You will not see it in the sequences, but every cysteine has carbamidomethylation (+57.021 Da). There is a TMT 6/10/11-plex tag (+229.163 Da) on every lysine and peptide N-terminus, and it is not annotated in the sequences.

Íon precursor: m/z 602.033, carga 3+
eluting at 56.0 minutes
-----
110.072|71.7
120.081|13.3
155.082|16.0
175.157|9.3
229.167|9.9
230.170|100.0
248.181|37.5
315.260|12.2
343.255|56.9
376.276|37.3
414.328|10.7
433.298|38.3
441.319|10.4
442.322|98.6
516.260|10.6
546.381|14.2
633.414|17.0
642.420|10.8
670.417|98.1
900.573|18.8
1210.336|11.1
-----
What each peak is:
* 110.072 = immonium H
* 155.082 = internal PG
* 230.170 = tag ion
* 315.260 = a1
* 343.255 = b1
* 376.276 = y1
* 414.328 = a2
* 433.298 = y2
* 442.322 = b2
* 546.381 = y3
* 633.414 = y4
* 642.420 = a4
* 670.417 = b4
* 900.573 = y7
Proposed sequence: LVPMPHPGLSLGK - near certain
Formula: C78[13C]8H144N18[15N]2O19S
Share of listed intensity explained: 85%
Bonds covered: 8 of 12
Source protein: Short-chain specific acyl-CoA dehydrogenase, mitochondrial (acads, Q6AXI7)
Measured neutral mass: 1803.077 Da
Termini: one end was not made by the enzyme
Order not shown by the fragments: P3-M4, P5-H6, P7-L9

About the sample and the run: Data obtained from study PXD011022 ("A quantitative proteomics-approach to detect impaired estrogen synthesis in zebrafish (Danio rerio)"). Source species: Danio rerio. Sample details: material: liver; time: 21 days exposure. Digestion protease: trypsin. Which instrument? Q Exactive.